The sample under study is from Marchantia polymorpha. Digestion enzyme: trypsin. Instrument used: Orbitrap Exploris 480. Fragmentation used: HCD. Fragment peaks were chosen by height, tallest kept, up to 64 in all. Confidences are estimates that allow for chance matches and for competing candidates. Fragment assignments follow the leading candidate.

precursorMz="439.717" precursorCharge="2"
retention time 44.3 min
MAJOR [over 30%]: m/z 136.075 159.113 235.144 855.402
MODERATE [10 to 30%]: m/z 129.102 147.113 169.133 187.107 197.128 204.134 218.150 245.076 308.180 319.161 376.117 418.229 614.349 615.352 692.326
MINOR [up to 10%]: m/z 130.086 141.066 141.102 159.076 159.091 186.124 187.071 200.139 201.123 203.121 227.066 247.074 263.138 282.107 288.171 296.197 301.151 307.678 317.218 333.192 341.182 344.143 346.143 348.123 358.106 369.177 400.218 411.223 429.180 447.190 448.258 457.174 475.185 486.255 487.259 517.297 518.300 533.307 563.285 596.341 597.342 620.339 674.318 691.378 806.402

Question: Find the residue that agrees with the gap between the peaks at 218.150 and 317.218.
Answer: The distance between the peaks is 99.068, which fits the residue mass of valine (V), 99.068.

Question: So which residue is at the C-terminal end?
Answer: Lysine (K)

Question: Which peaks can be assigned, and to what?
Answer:
147.113  y1 +K
218.150  y2 +A
317.218  y3 +V
448.258  y4 +M
563.285  y5 +D
692.326  y6 +E
187.107  b2 +SV
129.102  y1-H2O
130.086  y1-NH3
200.139  y2-H2O
201.123  y2-NH3
674.318  y6-H2O
159.113  a2
344.143  VED internal
346.143  DMV internal
358.106  EDM-H2O internal
376.117  EDM internal
475.185  VEDM internal

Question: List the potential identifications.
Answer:
1) SVEDMVAK | confident

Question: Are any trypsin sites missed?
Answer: No missed cleavages.

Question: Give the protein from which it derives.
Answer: Uncharacterized protein (AXG93_2891s1380, A0A176WNE9), residues 15 to 22; it is shared, with other genes numbering 1.

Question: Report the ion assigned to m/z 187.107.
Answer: The ion observed at m/z 187.107 is b2. It represents the first 2 residues (SV), charge 1+.

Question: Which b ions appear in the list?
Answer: b2.